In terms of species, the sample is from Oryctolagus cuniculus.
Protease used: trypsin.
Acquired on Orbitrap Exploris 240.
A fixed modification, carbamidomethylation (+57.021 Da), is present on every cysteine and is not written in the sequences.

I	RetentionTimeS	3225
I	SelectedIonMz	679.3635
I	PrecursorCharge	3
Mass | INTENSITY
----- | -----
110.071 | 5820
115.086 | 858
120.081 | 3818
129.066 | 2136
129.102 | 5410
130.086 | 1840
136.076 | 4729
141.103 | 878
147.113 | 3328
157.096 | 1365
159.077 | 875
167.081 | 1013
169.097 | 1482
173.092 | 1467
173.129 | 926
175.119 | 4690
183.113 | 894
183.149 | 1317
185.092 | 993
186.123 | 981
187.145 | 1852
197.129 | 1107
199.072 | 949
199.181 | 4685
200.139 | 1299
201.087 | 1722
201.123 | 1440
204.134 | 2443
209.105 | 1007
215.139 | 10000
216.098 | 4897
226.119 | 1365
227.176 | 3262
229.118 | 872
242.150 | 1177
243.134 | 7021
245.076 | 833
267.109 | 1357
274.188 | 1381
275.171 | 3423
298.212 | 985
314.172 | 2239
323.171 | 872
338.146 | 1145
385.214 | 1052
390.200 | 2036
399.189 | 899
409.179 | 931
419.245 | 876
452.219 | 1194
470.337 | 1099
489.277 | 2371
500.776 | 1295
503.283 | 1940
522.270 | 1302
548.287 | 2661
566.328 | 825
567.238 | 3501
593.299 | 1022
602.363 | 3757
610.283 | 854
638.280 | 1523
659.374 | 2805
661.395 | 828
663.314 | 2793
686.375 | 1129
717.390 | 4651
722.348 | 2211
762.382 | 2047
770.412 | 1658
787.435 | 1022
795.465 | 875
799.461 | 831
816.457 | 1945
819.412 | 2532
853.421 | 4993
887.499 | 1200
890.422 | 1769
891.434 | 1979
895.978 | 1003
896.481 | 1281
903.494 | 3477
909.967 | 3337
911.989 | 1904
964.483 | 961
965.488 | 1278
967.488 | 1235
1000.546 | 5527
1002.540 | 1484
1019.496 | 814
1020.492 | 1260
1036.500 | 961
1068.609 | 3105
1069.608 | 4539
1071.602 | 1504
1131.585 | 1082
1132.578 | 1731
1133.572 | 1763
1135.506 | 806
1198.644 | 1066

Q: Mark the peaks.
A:
y1: 175.119
a2: 199.181
b2: 227.176
b3: 298.212
internal PPQ: 323.171
y3-NH3: 385.214
internal PSVD: 399.189
y4: 489.277
y9 2+: 500.776
internal PPQED: 567.238
y5: 602.363
internal PPQEDA: 638.280
y6: 717.390
y14-NH3 2+: 762.382
y7: 816.457
y15 2+: 819.412
y8: 903.494
b9: 965.488
y9: 1000.546
b10-NH3: 1019.496
b11: 1133.572

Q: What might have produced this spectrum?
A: ILATPPQEDAPSVDISNIR (99%)
Probable co-eluting peptide: LEAELAAHEPAIQGVLDAGK (3+), giving y1 147.113, y2 204.134, b2 243.134, y3 275.171, b3 314.172, y4 390.200, y5 503.283, y7 659.374, y8 787.435, y11 1068.609